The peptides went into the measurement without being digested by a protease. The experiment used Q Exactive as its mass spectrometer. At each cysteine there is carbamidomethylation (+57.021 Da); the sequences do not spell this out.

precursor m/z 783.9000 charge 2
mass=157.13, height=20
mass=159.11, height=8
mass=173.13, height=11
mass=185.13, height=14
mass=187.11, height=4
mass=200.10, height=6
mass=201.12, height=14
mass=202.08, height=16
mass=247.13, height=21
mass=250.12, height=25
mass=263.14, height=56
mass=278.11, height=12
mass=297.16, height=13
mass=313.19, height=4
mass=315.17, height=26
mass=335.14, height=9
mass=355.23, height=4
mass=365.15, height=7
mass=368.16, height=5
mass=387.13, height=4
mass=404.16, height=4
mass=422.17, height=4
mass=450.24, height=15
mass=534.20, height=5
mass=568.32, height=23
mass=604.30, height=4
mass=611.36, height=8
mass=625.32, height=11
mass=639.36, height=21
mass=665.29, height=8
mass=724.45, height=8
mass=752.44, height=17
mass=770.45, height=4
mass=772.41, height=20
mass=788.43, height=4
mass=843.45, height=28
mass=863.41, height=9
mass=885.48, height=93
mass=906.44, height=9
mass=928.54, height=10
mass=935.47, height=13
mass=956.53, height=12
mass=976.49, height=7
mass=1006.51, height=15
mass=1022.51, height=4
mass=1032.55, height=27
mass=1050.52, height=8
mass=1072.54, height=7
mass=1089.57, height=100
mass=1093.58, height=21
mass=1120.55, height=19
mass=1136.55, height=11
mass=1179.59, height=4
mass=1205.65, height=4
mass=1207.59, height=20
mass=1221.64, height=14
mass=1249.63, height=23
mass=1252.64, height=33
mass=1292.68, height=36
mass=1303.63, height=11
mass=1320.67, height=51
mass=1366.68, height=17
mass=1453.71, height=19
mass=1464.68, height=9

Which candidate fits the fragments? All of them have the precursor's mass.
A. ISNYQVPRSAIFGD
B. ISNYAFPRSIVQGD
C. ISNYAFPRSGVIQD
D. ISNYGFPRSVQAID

Answer: D, ISNYGFPRSVQAID. Totals of matched b and y ions: 6 for A, 6 for B, 6 for C and 15 for D.

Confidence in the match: firm
Fragment ions: y(10) at 1089.57, y(8) at 885.48, b(12) at 1320.67, a(12) at 1292.68, y(11) at 1252.64, y(9) at 1032.55, b(3) at 315.17, int(NY-CO) at 250.12, int(PRSVQ) at 568.32, b(11) at 1249.63, int(PRSVQA) at 639.36, y(2) at 247.13, int(AI-CO) at 157.13, y(13) at 1453.71, y(12) at 1366.68, int(SN) at 202.08, b(2) at 201.12, a(11) at 1221.64, int(AI) at 185.13, b(3)-H2O at 297.16, b(8) at 935.47, int(NY) at 278.11, a(2) at 173.13, b(11)²⁺ at 625.32, b(12)-NH3 at 1303.63, int(NYG) at 335.14, b(6)-NH3 at 665.29, int(SV-CO) at 159.11, y(10)-NH3 at 1072.54, int(SNY) at 365.15, int(QA) at 200.10, int(YGF) at 368.16, int(QAI) at 313.19, int(SNYG) at 422.17, y(7) at 788.43, b(9) at 1022.51, int(SV) at 187.11